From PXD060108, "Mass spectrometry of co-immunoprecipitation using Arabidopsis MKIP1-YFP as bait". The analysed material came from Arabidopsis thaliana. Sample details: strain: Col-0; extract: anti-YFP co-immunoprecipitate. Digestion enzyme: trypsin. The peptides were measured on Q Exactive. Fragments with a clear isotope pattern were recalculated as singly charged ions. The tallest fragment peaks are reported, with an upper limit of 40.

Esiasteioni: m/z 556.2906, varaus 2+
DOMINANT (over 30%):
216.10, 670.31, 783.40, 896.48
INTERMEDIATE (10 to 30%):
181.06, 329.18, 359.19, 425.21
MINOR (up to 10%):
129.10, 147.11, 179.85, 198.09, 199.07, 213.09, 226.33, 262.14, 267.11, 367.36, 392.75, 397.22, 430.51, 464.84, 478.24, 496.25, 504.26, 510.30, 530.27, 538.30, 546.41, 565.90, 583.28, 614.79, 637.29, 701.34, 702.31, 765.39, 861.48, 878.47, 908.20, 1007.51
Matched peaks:
* 129.10 = y1-H2O
* 147.11 = y1
* 198.09 = b2-H2O
* 199.07 = b2-NH3
* 213.09 = int PD
* 216.10 = b2
* 262.14 = y2
* 329.18 = b3
* 359.19 = y3
* 425.21 = int LSSH
* 478.24 = y4-H2O
* 496.25 = y4
* 504.26 = y9-NH3²⁺
* 583.28 = y5
* 670.31 = y6
* 765.39 = y7-H2O
* 783.40 = y7
* 878.47 = y8-H2O
* 896.48 = y8
* 1007.51 = y9-NH3
Candidates, best first:
* SQILSSHPDK, 99%
Molecular formula: C47H78N14O17
Monoisotopic mass: 1110.5669 Da
Matched intensity: 90%
Cleavages seen: 8 of 9
Order not fixed by the main ion series: S1-Q2